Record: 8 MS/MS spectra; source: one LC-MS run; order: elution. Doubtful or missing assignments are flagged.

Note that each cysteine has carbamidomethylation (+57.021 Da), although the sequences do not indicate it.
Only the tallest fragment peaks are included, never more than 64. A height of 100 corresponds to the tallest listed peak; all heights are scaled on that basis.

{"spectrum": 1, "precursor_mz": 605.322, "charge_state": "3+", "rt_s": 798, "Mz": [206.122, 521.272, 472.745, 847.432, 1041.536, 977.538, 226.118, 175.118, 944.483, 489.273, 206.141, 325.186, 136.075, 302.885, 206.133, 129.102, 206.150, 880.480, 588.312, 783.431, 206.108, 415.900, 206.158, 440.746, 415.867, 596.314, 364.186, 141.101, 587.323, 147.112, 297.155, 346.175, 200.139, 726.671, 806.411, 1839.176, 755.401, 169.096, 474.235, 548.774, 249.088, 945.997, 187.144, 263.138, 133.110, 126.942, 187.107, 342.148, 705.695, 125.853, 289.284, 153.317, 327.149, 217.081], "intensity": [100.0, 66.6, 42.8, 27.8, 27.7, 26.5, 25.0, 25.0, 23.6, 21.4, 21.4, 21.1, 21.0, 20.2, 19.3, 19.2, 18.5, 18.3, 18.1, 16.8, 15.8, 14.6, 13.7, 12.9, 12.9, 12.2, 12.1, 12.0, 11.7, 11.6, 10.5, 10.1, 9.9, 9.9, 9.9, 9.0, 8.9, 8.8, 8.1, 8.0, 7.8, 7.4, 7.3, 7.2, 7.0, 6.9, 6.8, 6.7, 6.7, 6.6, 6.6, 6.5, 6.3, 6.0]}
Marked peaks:
129.102  y1-H2O
136.075  imm. Y
141.101  a2
147.112  y1
169.096  b2
200.139  y2-H2O
297.155  b3
325.186  PQV internal
346.175  VYT-H2O internal
364.186  VYT internal
440.746  y8-CH4SO^2
472.745  y8^2
489.273  y9-CH4SO^2
521.272  y9^2
755.401  b7-H2O
783.431  y7-CH4SO
847.432  y7
880.480  y8-CH4SO
944.483  y8
977.538  y9-CH4SO
1041.536  y9
Candidate sequences:
- APQVYTIPPPKEQM[Oxidation]AK, probability 35%
- other, probability 65%

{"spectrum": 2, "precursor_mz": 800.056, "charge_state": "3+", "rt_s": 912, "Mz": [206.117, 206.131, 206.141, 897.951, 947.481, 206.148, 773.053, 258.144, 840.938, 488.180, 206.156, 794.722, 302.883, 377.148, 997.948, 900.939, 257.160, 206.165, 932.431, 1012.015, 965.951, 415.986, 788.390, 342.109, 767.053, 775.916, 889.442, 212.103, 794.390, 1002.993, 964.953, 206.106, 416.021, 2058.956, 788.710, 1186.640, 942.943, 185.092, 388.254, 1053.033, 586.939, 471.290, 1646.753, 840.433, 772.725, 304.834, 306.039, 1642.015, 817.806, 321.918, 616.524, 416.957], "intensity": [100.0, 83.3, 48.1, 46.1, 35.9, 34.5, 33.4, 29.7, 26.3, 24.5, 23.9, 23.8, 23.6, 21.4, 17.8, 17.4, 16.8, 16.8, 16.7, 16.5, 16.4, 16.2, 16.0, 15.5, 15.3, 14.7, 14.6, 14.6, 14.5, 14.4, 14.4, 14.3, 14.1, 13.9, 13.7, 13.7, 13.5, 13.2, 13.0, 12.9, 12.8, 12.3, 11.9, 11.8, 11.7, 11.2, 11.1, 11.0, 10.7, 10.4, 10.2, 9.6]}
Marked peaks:
212.103  b2-H2O
257.160  y2-H2O
258.144  y2-NH3
377.148  b3
388.254  y3
488.180  b4-NH3
775.916  y13^2
794.390  precursor-NH3^3
794.722  precursor-NH3^3 iso1
840.433  y14^2
889.442  y15-NH3^2
897.951  y15^2
932.431  b16-H2O^2
947.481  y16^2
1002.993  y17-NH3^2
1186.640  y10
Candidate sequences:
- QTM[Oxidation]QVDEHARPQTTLEQ[Deamidated]LQK, probability 45%
- QTM[Oxidation]QVDEHARPQ[Deamidated]TTLEQLQK, probability 40%
- other, probability 15%

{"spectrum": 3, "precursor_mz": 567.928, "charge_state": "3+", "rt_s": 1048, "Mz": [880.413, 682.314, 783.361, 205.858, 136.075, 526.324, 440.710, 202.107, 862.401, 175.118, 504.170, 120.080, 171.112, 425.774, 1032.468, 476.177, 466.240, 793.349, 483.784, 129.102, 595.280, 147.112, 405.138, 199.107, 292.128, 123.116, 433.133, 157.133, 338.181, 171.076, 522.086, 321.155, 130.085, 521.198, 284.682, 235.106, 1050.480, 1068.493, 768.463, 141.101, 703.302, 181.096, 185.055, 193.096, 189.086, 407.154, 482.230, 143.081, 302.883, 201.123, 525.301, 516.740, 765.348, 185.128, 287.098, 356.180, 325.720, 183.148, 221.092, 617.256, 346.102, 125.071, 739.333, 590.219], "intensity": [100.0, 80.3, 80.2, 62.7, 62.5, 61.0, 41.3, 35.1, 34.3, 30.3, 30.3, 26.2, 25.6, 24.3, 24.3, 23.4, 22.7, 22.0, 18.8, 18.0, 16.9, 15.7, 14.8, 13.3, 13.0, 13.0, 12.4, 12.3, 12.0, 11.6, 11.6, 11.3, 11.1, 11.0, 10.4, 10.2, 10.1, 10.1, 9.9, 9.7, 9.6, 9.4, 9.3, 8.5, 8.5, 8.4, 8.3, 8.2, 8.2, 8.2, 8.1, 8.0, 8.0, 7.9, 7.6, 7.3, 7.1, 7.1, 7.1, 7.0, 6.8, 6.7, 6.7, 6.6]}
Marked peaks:
136.075  imm. Y
157.133  AI-CO internal
171.076  ST-H2O internal
171.112  TP-CO internal
175.118  y1
181.096  TP-H2O internal
185.128  AI internal
189.086  ST internal
193.096  GY-CO internal
199.107  TP internal
201.123  IS internal
221.092  GY internal
235.106  YA internal
287.098  b3
292.128  QY internal
321.155  y2-NH3
338.181  y2
407.154  N[Deamidated]GYA internal
433.133  b4-NH3
440.710  y7^2
466.240  y3
482.230  y8-H2O^2
504.170  b5-NH3
521.198  b5
595.280  y4
617.256  b6-NH3
682.314  y5
703.302  b7-H2O
765.348  y6-H2O
783.361  y6
862.401  y7-H2O
880.413  y7
1050.480  y9-H2O
1068.493  y9
Candidate sequences:
- NN[Deamidated]GYAISTPTSEQYR, probability 98%

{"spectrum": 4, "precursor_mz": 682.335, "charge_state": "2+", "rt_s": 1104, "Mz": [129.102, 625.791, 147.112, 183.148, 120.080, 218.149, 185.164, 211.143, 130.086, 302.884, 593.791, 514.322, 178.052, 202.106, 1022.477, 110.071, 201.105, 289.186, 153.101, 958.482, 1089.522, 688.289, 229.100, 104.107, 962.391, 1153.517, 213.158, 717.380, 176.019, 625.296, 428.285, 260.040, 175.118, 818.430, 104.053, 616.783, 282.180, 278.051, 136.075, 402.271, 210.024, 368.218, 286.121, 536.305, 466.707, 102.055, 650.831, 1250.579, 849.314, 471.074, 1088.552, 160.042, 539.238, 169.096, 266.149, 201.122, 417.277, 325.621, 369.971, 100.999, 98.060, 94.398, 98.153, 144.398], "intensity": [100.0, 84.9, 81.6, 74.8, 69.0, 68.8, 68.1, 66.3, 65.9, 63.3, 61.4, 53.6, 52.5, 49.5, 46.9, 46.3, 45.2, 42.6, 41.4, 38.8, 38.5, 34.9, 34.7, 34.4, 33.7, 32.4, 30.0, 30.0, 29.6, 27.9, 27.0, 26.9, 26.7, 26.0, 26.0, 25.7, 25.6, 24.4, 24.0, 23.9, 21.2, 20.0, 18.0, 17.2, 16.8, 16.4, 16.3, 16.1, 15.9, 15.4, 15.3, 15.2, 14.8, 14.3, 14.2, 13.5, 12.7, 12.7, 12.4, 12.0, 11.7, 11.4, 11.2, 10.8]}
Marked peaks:
102.055  imm. E
104.053  imm. M
129.102  y1-H2O
130.086  y1-NH3
147.112  y1
183.148  a2
201.122  y2-NH3
211.143  b2
218.149  y2
286.121  PMG internal
289.186  y3
402.271  y4
593.791  y12-CH4SO^2
616.783  y12-H2O^2
625.791  y12^2
717.380  y7
818.430  y8
958.482  y10-CH4SO
962.391  b9
1022.477  y10
1089.522  y11-CH4SO
1153.517  y11
1250.579  y12
Candidate sequences:
- LPMGM[Oxidation]TAEN[Deamidated]LAAK, probability 95%

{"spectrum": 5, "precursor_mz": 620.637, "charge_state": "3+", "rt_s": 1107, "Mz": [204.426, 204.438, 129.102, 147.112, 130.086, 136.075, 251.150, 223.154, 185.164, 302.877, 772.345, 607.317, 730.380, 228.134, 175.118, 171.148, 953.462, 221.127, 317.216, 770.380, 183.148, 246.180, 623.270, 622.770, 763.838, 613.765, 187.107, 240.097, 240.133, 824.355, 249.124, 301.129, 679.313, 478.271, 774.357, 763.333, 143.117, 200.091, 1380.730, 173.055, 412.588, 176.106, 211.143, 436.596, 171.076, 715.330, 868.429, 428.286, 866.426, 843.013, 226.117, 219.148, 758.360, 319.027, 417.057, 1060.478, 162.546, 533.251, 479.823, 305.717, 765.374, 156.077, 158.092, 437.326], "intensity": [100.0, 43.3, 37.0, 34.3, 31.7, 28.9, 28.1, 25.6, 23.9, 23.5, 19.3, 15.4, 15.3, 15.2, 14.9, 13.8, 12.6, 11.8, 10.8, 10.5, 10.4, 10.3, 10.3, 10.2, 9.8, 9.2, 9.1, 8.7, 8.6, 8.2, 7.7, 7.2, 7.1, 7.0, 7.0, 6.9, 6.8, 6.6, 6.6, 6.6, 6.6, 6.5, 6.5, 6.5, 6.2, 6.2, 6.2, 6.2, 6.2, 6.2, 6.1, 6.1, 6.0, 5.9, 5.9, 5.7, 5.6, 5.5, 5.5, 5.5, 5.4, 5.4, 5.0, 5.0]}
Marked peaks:
129.102  y1-H2O
130.086  y1-NH3
136.075  imm. Y
147.112  y1
223.154  a2
246.180  y2
251.150  b2
317.216  y3
478.271  b4
607.317  b5
613.765  b10-H2O^2
622.770  b10^2
623.270  b10^2 iso1
679.313  b11^2
763.333  b13-H2O^2
763.838  b13-NH3^2
770.380  b6
772.345  b13^2
866.426  y8
953.462  y9
Candidate sequences:
- HLNLEYHSSM[Dioxidation]IADAVK, probability 90%

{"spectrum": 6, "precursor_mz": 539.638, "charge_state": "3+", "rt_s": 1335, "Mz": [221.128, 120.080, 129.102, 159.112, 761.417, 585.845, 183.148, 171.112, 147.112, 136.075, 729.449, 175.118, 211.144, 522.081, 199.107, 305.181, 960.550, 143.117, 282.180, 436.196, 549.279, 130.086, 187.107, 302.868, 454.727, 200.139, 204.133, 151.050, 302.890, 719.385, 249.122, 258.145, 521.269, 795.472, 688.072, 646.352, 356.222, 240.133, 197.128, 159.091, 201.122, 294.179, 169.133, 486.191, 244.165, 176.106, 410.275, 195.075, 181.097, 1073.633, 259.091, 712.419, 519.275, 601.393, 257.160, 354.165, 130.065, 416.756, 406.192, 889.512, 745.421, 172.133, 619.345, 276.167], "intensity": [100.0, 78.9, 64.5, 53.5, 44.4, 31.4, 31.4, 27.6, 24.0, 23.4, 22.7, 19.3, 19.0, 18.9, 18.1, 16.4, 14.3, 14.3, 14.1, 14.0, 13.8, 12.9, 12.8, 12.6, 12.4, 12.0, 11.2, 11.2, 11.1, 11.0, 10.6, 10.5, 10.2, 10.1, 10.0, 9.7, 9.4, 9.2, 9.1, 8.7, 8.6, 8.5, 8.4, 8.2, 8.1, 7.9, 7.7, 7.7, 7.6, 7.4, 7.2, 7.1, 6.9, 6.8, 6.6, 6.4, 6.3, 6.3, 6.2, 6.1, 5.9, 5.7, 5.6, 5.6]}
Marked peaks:
120.080  imm. F
129.102  y1-H2O
130.086  y1-NH3
147.112  y1
187.107  y2-NH3
204.133  y2
221.128  a2
249.122  b2
282.180  PIA internal
305.181  y3
410.275  PIAK internal
585.845  y11^2
646.352  y6-H2O
761.417  y7
889.512  y8
960.550  y9
1073.633  y10
Candidate sequences:
- TFPTPIAKPP[Oxidation]VFTGK, probability 55%
- TFPTPIAKP[Oxidation]PVFTGK, probability 15%
- other, probability 30%

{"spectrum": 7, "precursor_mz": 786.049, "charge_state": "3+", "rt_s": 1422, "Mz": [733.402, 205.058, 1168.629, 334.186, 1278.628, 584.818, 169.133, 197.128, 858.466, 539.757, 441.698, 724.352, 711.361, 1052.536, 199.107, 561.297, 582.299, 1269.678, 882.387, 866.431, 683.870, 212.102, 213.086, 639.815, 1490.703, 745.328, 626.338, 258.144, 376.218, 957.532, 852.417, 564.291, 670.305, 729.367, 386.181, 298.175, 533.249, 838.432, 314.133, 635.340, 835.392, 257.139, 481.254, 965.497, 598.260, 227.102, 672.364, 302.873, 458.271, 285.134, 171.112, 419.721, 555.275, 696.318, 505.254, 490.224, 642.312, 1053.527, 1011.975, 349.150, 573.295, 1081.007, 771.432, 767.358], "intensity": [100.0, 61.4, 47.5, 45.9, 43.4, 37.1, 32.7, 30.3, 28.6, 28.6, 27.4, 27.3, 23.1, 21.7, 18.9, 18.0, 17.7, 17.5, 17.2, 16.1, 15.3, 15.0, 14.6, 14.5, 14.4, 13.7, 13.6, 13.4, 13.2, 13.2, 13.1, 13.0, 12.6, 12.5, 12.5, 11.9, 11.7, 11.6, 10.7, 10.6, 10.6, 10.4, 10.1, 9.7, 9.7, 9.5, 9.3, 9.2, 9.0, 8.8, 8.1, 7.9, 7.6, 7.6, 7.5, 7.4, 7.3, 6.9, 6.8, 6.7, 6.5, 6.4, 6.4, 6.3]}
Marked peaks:
169.133  a2
197.128  b2
258.144  y2-NH3
314.133  PES internal
334.186  b3
349.150  QYG internal
376.218  y3
386.181  HFT internal
481.254  b4
533.249  HFTF internal
539.757  b9^2
555.275  PESLQ internal
561.297  y5
564.291  b5-H2O
582.299  b5
639.815  y11^2
696.318  b12^2
711.361  b6-H2O
724.352  y6
729.367  b6
835.392  y7-NH3
838.432  a7
852.417  y7
866.431  b7
965.497  y8
1011.975  y17^2
1052.536  y9
1278.628  y11
1490.703  y13
Candidate sequences:
- [Delta:H(2)C(2)]-VAHFTFHPDPESLQYGQTQK, probability 90%

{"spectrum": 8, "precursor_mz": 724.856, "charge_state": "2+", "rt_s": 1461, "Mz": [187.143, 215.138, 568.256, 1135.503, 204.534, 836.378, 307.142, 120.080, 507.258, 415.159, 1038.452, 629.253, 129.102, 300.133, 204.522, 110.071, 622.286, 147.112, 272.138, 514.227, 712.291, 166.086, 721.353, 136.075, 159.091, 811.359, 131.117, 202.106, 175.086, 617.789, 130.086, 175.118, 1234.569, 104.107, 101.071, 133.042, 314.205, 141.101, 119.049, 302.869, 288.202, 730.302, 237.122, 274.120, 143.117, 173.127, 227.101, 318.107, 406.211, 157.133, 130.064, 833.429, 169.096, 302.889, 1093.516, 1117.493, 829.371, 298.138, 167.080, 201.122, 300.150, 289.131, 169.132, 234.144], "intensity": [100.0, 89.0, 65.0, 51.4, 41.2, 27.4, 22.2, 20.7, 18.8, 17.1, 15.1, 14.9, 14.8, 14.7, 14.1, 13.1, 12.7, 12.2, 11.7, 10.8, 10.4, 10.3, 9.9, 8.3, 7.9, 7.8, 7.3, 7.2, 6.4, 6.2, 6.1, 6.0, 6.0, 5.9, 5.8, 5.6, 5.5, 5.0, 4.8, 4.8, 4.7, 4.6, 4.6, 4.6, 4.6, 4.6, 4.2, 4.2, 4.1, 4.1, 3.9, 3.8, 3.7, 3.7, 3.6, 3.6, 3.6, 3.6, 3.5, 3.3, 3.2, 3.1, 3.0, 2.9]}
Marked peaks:
129.102  y1-H2O
130.086  y1-NH3
133.042  imm. C(cam)
147.112  y1
159.091  imm. W
173.127  TV-CO internal
187.143  a2
201.122  TV internal
215.138  b2
272.138  PW[Oxidation]-CO internal
289.131  y2-H2O
300.133  PW[Oxidation] internal
307.142  y2
314.205  b3
318.107  W[Oxidation]D internal
406.211  y3
415.159  PW[Oxidation]D internal
507.258  y4
514.227  VPW[Oxidation]D internal
568.256  y9^2
617.789  y10^2
622.286  y5
629.253  PW[Oxidation]DVD internal
721.353  y6
730.302  PW[Oxidation]DVDT internal
836.378  y7
1038.452  y8
1117.493  y9-H2O
1135.503  y9
1234.569  y10
Candidate sequences:
- TIVPW[Oxidation]DVDTVCK, probability 75%
- other, probability 25%

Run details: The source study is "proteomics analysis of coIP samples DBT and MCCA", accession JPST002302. This sample is of Mus musculus origin. Conditions of this sample: genotype: wild type; treatment: anti-DBT antibody pull-down. enzyme=trypsin. For these measurements the instrument was Q Exactive and fragmentation was done by HCD.